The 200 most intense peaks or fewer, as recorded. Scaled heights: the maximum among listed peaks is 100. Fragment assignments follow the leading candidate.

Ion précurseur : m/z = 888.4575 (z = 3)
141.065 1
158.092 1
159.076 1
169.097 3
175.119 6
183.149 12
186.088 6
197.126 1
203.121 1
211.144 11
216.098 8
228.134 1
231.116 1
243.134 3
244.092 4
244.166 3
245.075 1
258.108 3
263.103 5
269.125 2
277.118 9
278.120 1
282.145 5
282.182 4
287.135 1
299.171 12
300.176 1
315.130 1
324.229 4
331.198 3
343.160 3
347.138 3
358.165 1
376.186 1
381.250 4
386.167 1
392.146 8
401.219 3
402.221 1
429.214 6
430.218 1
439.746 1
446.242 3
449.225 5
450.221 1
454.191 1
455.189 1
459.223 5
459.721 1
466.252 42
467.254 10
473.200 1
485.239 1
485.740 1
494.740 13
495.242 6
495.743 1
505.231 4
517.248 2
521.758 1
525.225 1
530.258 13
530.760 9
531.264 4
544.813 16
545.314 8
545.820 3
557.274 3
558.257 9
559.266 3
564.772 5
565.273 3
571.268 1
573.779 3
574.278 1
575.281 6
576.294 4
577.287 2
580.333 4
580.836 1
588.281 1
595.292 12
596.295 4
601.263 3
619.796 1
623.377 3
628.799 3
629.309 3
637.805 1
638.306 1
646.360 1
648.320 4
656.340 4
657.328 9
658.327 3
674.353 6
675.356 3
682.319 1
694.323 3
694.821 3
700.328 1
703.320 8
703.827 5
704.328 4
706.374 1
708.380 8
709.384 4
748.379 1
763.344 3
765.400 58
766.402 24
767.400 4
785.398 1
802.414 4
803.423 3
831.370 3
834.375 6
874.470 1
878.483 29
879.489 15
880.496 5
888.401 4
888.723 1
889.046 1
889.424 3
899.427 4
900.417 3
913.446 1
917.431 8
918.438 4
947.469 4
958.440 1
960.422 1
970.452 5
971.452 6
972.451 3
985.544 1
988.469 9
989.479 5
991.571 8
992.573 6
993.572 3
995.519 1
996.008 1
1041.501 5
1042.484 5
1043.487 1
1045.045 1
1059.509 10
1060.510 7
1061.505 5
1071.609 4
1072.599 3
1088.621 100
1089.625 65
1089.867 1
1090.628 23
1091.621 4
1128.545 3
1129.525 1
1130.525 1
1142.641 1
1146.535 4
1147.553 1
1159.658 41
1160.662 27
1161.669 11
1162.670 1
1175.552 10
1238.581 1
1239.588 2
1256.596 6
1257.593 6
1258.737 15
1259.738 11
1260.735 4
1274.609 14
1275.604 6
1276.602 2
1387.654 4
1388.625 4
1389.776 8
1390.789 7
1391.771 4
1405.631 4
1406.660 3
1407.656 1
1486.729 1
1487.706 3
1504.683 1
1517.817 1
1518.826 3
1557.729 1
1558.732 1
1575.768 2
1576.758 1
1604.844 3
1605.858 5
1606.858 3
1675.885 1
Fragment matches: 141.07 int(AS-18); 158.09 a2; 159.08 int(AS); 169.10 int(AP); 175.12 y1; 183.15 int(PL-28); 186.09 b2; 203.12 int(MV-28); 211.14 int(PL); 216.10 int(SQ); 228.13 int(VQ); 231.12 int(MV); 243.13 int(IE); 244.09 int(QD); 258.11 int(DAA); 269.13 int(ASQ-18); 277.12 int(FE); 278.12 int(FE) isotope; 282.15 b3-17; 282.18 int(APL); 287.14 int(ASQ); 299.17 b3; 300.18 b3 isotope; 315.13 int(QDA); 324.23 int(PLL); 343.16 int(VQD); 347.14 int(SQM); 376.19 int(FEV); 381.25 int(VAPL); 386.17 int(QDAA); 429.21 b4-17; 430.22 b4-17 isotope; 439.75 y8^2+; 446.24 b4; 449.23 y4-17; 466.25 y4; 467.25 y4 isotope; 544.81 y10^2+; 545.31 y10^2+ isotope; 545.82 y10^2+ 2nd isotope; 557.27 b5-18; 558.26 b5-17; 559.27 b5-17 isotope; 575.28 b5; 577.29 y5-18; 580.33 y11^2+; 580.84 y11^2+ isotope; 595.29 y5; 596.30 y5 isotope; 623.38 int(PLLGIE); 646.36 a6; 656.34 b6-18; 657.33 b6-17; 658.33 b6-17 isotope; 674.35 b6; 675.36 b6 isotope; 708.38 y6; 709.38 y6 isotope; 748.38 y7-17; 765.40 y7; 766.40 y7 isotope; 767.40 y7 2nd isotope; 785.40 b7-17; 802.41 b7; 803.42 b7 isotope; 878.48 y8; 879.49 y8 isotope; 880.50 y8 2nd isotope; 899.43 b8-18; 900.42 b8-17; 917.43 b8; 918.44 b8 isotope; 970.45 b9-18; 971.45 b9-17; 972.45 b9-17 isotope; 988.47 b9; 989.48 b9 isotope; 991.57 y9; 992.57 y9 isotope; 993.57 y9 2nd isotope; 995.52 y19^2+; 1041.50 b10-18; 1042.48 b10-17; 1043.49 b10-17 isotope; 1045.05 y20^2+; 1059.51 b10; 1060.51 b10 isotope; 1061.51 b10 2nd isotope; 1071.61 y10-17; 1088.62 y10; 1089.63 y10 isotope; 1090.63 y10 2nd isotope; 1128.55 b11-18; 1129.53 b11-17; 1130.53 b11-17 isotope; 1142.64 y11-17; 1146.54 b11; 1159.66 y11; 1160.66 y11 isotope; 1161.67 y11 2nd isotope; 1162.67 y11 3rd isotope; 1256.60 b12-18; 1257.59 b12-17; 1258.74 y12; 1259.74 y12 isotope; 1260.74 y12 2nd isotope; 1274.61 b12; 1275.60 b12 isotope; 1276.60 b12 2nd isotope; 1387.65 b13-18; 1388.63 b13-17; 1389.78 y13; 1390.79 y13 isotope; 1405.63 b13; 1487.71 b14-17; 1504.68 b14; 1517.82 y14; 1557.73 b15-18; 1558.73 b15-17; 1575.77 b15; 1576.76 b15 isotope; 1604.84 y15; 1605.86 y15 isotope; 1606.86 y15 2nd isotope; 1675.89 y16
Best hit: QGLFEVQDAASQMVAPLLGIEPGHR
Probability correct: 0.99
Formula: C117H187N33O36S | Precursor error: -1.1 ppm | Explained intensity: 81% | Cleavages seen: 21 of 24 | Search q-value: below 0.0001 | Protein: RNA methyltransferase (B9G79_13155, A0A1Z3NAH0) | Neutral mass: 2662.351 Da | Order not shown by the fragments: Q1-G2, P22-H24

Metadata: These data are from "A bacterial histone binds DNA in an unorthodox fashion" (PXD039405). Recorded for this sample: organism: Bdellovibrio bacteriovorus; material: cells; extract: whole cell extract; method: Q Exactive, HCD, 120 min gradient. The enzyme used for digestion was trypsin. Which fragmentation method? HCD.